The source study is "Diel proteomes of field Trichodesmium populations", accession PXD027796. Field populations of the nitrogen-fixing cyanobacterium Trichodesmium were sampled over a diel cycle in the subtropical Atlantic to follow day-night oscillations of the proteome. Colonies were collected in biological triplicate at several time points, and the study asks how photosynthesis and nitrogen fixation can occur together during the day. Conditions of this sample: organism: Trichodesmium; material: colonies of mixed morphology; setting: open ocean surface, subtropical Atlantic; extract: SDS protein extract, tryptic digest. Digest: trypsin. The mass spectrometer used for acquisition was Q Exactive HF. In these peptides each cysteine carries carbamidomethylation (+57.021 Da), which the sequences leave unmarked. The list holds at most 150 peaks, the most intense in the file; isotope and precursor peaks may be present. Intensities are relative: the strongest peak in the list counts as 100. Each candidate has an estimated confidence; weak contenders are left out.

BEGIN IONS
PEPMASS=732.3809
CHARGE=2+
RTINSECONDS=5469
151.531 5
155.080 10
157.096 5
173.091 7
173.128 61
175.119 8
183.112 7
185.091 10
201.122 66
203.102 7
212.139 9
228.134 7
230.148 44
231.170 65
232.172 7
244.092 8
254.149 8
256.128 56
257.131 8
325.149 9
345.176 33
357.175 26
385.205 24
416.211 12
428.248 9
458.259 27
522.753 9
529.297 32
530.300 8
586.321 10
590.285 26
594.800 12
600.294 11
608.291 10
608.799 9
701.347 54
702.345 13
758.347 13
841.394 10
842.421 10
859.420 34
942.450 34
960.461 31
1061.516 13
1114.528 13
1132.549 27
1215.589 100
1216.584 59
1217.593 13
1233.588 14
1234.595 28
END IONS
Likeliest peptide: TKDIAGDGTTTATVL 99%
Elemental formula: C61H106N16O25
Share of listed intensity explained: 80%
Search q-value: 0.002
Peptide ends: one end was not made by the enzyme
Residues whose order the peaks leave open: T1-K2, G8-T9, V14-L15
Annotation: int(TA-H2O) at 155.080, int(TA) at 173.091, int(TV-CO) at 173.128, int(TV-H2O) at 183.112, int(TT-H2O) at 185.091, int(TV) at 201.122, int(TT) at 203.102, b2-H2O at 212.139, b2 at 230.148, y2 at 231.170, y2 iso1 at 232.172, int(AGD) at 244.092, b3 at 345.176, int(DIAG) at 357.175, int(KDIA) at 428.248, b4 at 458.259, b11-NH3^2+ at 522.753, b5 at 529.297, b5 iso1 at 530.300, b6 at 586.321, b13-H2O^2+ at 608.291, b7 at 701.347, b7 iso1 at 702.345, b9-H2O at 841.394, b9 at 859.420, b10-H2O at 942.450, b10 at 960.461, b11 at 1061.516, b12-H2O at 1114.528, b12 at 1132.549, b13-H2O at 1215.589, b13-H2O iso1 at 1216.584, b13-H2O iso2 at 1217.593, b13 at 1233.588, y13 at 1234.595